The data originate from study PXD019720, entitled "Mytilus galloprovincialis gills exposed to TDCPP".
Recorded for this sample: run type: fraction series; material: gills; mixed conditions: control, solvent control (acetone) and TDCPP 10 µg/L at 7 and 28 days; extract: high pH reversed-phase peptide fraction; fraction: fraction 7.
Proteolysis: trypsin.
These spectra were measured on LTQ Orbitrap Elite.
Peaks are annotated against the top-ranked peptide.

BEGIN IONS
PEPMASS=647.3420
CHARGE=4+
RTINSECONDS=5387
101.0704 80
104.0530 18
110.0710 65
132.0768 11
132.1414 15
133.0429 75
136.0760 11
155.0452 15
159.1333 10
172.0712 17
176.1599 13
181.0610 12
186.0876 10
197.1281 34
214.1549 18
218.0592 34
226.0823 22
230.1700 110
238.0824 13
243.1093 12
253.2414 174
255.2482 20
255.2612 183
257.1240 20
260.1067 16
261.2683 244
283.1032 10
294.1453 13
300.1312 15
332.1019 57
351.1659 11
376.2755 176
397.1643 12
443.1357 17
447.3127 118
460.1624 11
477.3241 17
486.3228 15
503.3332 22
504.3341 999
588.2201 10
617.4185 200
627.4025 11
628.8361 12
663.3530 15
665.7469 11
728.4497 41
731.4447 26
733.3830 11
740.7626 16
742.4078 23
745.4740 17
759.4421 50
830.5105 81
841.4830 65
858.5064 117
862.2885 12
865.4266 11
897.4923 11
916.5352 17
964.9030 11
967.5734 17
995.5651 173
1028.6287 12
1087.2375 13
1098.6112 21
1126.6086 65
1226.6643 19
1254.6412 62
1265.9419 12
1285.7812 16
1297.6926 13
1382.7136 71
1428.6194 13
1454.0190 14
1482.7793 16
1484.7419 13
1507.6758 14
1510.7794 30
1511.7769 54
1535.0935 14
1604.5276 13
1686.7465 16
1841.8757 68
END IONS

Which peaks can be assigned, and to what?
376.2755 y1 +K(+229.16)
447.3127 y2 +A
504.3341 y3 +G
617.4185 y4 +I
745.4740 y5 +Q
916.5352 y7 +GN
759.4421 b4
858.5064 b5 +V
995.5651 b6 +H
1126.6086 b7 +M
663.3530 b9(2+) +QA
1382.7136 b10 +G
1510.7794 b11 +Q
1841.8757 b14 +C(+57.02)GN
486.3228 y3-18
728.4497 y5-17
742.4078 b4-17
841.4830 b5-17
731.4447 a4
830.5105 a5
967.5734 a6
1098.6112 a7
1482.7793 a11
172.0712 int. GN
186.0876 int. GQ
218.0592 int. C(+57.02)G
243.1093 int. NQ
257.1240 int. QAG
260.1067 int. MQ
300.1312 int. GNQ
332.1019 int. C(+57.02)GN
397.1643 int. HMQ
460.1624 int. QC(+57.02)GN
101.0704 imm. Q
104.0530 imm. M
110.0710 imm. H
133.0429 imm. C(cam)
230.1700 intact tag
1511.7769 b11 isotope

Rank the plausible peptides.
(+229.16)-MREIVHMQAGQC(+57.02)GNQIGAK(+229.16) (prob. 0.99)

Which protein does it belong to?
Tubulin beta chain (MGAL_10B069054, A0A8B6BWE2), residues 1 to 19 (other genes whose proteins hold it: 1).

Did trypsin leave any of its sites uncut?
1 left uncut: after R2.

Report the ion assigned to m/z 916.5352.
It is y7 at m/z 916.5352: the last 7 residues (GNQIGAK), charge 1+.